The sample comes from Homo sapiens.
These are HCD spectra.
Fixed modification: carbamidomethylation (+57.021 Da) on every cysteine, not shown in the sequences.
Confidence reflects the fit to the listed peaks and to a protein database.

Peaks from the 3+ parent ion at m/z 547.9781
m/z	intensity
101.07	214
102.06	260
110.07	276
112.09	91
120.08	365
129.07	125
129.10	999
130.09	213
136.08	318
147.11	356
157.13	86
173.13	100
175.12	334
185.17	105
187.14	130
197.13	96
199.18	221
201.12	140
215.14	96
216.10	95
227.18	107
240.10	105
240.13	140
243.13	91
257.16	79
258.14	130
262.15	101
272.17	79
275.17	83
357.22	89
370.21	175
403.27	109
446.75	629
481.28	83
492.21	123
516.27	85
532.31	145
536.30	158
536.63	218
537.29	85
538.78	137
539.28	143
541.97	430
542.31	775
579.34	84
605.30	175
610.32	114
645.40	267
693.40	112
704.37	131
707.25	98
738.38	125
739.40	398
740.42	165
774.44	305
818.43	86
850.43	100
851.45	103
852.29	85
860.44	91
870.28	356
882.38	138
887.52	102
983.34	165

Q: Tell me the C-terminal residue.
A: K = lysine.

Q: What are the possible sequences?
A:
#1 QQKLEQLELEKQK	99%

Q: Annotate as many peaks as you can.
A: [(129.10, "y1-H2O"), (542.31, "prec-NH3^3"), (541.97, "prec-H2O^3"), (739.40, "b12-H2O^2"), (147.11, "y1"), (774.44, "y6"), (645.40, "y5"), (102.06, "E immonium"), (101.07, "a1"), (130.09, "y1-NH3"), (532.31, "y4"), (258.14, "y2-NH3"), (738.38, "b6-NH3"), (610.32, "b5-NH3"), (693.40, "y11^2"), (403.27, "y3"), (240.10, "b2-NH3"), (887.52, "y7"), (275.17, "y2"), (481.28, "b4-NH3"), (257.16, "y2-H2O")]

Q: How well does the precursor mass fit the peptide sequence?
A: From the calculated m/z, 547.9772, an error of +1.7 ppm follows.

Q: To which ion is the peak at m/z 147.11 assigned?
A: m/z 147.11 corresponds to y1, i.e. the last residue (K), charge 1+.

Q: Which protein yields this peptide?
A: Protein FAM107B (FAM107B, Q9H098), residues 88 to 100.

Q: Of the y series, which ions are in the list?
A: y1, y2, y3, y4, y5, y6, y7 and y11.